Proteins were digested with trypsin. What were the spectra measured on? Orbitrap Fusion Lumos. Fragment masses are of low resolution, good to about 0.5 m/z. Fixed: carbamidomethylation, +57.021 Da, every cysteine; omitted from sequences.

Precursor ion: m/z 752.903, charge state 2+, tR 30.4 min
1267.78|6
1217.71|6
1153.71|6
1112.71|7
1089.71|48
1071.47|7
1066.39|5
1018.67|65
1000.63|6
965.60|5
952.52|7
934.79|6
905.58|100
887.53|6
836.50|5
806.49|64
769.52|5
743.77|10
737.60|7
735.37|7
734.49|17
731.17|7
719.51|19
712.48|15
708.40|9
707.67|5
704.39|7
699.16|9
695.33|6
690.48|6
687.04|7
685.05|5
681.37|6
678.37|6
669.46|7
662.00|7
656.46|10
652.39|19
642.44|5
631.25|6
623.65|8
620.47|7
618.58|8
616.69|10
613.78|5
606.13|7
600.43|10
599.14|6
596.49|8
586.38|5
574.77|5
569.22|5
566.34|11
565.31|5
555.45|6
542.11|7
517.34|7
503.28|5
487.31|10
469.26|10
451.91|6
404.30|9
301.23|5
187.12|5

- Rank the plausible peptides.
  GETQAIVSTTLGTAR
Conf.: 0.99

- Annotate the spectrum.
  905.58 [y9]; 1018.67 [y10]; 806.49 [y8]; 1089.71 [y11]; 719.51 [y7]; 743.77 [p-H2O++]; 600.43 [b6 or y6-H2O]; 469.26 [b5-H2O]; 487.31 [b5]; 404.30 [y4]; 618.58 [y6]; 517.34 [y5]; 681.37 [b7-H2O]; 1217.71 [y12]; 1000.63 [y10-H2O]; 187.12 [b2]; 769.52 [b8-NH3]

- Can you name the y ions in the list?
  y4, y5, y6, y7, y8, y9, y10, y11 and y12.